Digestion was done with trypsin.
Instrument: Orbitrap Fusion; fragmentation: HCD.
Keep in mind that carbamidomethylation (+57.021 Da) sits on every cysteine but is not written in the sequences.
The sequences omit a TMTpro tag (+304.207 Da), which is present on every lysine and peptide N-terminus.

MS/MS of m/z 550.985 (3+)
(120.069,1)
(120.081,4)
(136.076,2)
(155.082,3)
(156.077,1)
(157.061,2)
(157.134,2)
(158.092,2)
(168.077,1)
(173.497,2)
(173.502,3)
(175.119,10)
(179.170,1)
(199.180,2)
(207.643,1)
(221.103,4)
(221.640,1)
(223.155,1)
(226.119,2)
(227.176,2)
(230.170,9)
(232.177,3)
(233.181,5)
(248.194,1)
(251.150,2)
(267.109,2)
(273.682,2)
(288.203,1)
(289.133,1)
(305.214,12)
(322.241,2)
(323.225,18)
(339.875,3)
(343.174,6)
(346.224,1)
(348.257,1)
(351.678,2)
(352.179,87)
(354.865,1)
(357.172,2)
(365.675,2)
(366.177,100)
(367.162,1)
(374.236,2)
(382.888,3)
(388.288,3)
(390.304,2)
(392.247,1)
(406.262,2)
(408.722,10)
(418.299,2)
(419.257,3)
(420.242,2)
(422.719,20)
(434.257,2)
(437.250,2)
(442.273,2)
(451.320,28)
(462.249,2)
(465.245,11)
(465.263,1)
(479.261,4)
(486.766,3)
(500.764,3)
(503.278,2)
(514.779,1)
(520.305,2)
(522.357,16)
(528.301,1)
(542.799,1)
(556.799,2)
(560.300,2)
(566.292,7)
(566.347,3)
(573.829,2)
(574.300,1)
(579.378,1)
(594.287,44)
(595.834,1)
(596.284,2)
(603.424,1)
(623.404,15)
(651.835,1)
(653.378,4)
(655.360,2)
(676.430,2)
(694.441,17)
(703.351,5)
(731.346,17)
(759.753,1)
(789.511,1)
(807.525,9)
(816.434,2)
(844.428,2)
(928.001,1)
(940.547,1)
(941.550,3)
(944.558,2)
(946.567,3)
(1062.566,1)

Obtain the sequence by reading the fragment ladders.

The precursor appears at m/z 550.985 with charge 3+; its neutral mass is 1649.933 Da.

In the y series, reading runs from the C-terminus and begins at water plus a proton (19.018):
y1 451.320: +432.302 = K(+304.21)
y2 522.357: +71.037 = A
y3 623.404: +101.047 = T
y4 694.441: +71.037 = A
y5 807.525: +113.084 = L/I
How far from the last y ion to MH+? 843.42 = a gap of unknown composition

b ladder, starting at 1.007 for a proton, read from the N-terminus:
b1 465.245: +464.238 = C(+57.02) with the terminal +304.21
b2 594.287: +129.042 = E
b3 731.346: +137.059 = H
b4 844.428: +113.082 = L/I

Calculated mass 1649.942 Da; matched peptide CEHLLATAK. These steps cannot tell L from I.

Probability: 99%
Fragment annotation: [(199.180, "int LL-CO"), (223.155, "int HL-CO"), (227.176, "int LL"), (251.150, "int HL"), (267.109, "int EH"), (305.214, "intact tag"), (357.172, "b_3-H2O++"), (366.177, "b_3++"), (422.719, "b_4++"), (437.250, "a_1"), (451.320, "y_1"), (465.245, "b_1"), (479.261, "b_5++"), (514.779, "b_6++"), (522.357, "y_2"), (566.292, "a_2"), (594.287, "b_2"), (623.404, "y_3"), (676.430, "y_4-H2O"), (694.441, "y_4"), (703.351, "a_3"), (731.346, "b_3"), (789.511, "y_5-H2O"), (807.525, "y_5"), (816.434, "a_4"), (844.428, "b_4")]